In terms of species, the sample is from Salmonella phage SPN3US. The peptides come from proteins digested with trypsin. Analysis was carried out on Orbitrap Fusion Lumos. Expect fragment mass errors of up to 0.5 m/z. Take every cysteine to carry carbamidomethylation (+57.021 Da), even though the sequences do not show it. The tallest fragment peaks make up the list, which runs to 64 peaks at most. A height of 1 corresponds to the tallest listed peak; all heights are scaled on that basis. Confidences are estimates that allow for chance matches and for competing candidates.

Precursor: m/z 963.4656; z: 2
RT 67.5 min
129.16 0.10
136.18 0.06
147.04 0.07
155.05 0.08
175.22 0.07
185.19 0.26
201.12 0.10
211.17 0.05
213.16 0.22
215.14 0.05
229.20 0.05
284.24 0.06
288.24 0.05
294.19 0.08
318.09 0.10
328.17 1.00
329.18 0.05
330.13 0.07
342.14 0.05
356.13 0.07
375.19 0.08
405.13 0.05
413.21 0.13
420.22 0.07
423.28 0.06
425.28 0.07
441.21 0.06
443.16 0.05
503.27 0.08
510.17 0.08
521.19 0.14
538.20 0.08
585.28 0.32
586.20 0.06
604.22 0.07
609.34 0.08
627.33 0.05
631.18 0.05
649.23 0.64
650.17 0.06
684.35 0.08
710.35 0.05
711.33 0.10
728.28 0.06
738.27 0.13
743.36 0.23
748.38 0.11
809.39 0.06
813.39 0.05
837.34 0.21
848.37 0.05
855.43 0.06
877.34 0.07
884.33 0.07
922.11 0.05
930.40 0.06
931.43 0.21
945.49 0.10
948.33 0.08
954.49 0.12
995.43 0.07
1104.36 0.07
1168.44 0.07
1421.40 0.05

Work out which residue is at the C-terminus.
K, that is, lysine.

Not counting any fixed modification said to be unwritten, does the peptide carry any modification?
Yes. Present: oxidation on M16.

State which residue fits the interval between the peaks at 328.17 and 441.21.
Taking the difference yields 113.04, in agreement with leucine or isoleucine (L/I), residue mass 113.08.

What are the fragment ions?
147.04,y1
294.19,y2
649.23,y5
748.38,y6
877.34,y7
948.33,y8
1168.44,y10
743.36,y13²⁺
213.16,b2
328.17,b3
441.21,b4
538.20,b5
129.16,y1-H2O
405.13,y3-H2O
631.18,y5-H2O
930.40,y8-H2O
931.43,y8-NH3
848.37,y15-H2O²⁺
185.19,a2
413.21,a4
510.17,a5
954.49,prec-H2O²⁺
136.18,imm(Y)
650.17,y5 iso1

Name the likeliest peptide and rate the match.
LVDLPGYGYAEVPEEM[Oxidation]K (confidence 99%)

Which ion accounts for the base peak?
The ion observed at m/z 328.17 is b3. It represents the first 3 residues (LVD), charge 1+.

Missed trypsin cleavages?
No.

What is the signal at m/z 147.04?
You are looking at y1 at m/z 147.04, which corresponds to the last residue (K), charge 1+.

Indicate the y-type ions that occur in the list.
y1, y2, y5, y6, y7, y8, y10 and y13.